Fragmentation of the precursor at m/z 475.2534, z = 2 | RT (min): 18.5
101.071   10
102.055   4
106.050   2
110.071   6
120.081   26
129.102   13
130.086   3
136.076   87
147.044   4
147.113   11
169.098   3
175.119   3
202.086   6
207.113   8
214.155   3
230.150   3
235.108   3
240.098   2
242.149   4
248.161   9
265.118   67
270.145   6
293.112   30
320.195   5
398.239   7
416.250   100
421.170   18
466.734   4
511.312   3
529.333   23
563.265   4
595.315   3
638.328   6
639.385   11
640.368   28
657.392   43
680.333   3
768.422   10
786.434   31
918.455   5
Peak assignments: y1 +K = 147.113, y2 +T = 248.161, y4 +PA = 416.250, y5 +I = 529.333, y6 +Q = 657.392, y7 +E = 786.434, b2 +YE = 293.112, b3 +Q = 421.170, y1-H2O = 129.102, y1-NH3 = 130.086, y2-H2O = 230.150, y4-H2O = 398.239, y6-H2O = 639.385, y6-NH3 = 640.368, y6-H2O++ = 320.195, y7-H2O = 768.422, a2 = 265.118, precursor-NH3++ = 466.734, internal PA = 169.098, internal QI-CO = 214.155, internal QI = 242.149, internal PAT = 270.145, immonium Q = 101.071, immonium E = 102.055, immonium Y = 136.076
Putative peptide: YEQIPATK (prob. 0.99)
Modified residues: none | Molecular formula: C43H68N10O14 | Monoisotopic mass: 948.4916 Da | Mass error: +0.6 ppm | Matched intensity: 86% | Bonds covered: 6 of 7 | Specificity: one end was not made by the enzyme | Order not shown by the fragments: P5-A6

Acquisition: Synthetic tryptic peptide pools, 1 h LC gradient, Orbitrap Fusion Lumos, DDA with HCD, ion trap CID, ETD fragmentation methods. Experimental condition: run type: standard; material: synthetic tryptic peptide pool. Fragmentation technique: HCD. Sample: chemically synthesised peptides.